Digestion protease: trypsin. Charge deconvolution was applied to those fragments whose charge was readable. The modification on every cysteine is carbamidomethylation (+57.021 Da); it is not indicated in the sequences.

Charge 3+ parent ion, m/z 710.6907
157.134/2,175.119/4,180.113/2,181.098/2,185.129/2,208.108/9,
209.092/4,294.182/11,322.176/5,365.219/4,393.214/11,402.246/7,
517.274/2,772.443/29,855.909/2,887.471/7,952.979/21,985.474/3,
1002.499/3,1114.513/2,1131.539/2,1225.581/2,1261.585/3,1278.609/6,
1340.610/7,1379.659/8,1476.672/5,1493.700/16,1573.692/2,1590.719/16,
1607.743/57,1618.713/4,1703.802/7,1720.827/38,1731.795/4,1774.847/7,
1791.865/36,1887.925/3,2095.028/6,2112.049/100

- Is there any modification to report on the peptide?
  No modification to report.

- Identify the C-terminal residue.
  It is arginine (R).

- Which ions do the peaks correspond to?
  1607.74,y13
1720.83,y14
1791.87,y15
772.44,y6
952.98,y16^2+
1493.70,y12
1590.72,y13-NH3
393.21,b4-NH3
208.11,b2-H2O
1379.66,y11
1774.85,y15-NH3
1703.80,y14-NH3
887.47,y7
1340.61,b12-H2O
402.25,y3
1278.61,y10
322.18,b3-NH3
1476.67,y12-NH3
175.12,y1
209.09,b2-NH3
1887.93,y16-NH3
1002.50,y8
1261.59,y10-NH3
985.47,y8-NH3
1225.58,b11-H2O
1114.51,y9-NH3
157.13,int. IA-CO
185.13,int. IA
855.91,b15-H2O^2+
1131.54,y9
517.27,y4

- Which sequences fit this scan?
  QPIALNNTFEDDVRDNLR, probability 99%

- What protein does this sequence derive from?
  LOW QUALITY PROTEIN: GRB10-interacting GYF protein 2-like (LOC113495531, A0A7E5VP23, Trichoplusia ni), residues 147 to 164 (not unique: other genes encoding it, 1).

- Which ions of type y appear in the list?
  y1, y3, y4, y6, y7, y8, y9, y10, y11, y12, y13, y14, y15 and y16.

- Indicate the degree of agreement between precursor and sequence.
  The theoretical value, m/z 710.6907, yields a relative error of +0.1 ppm.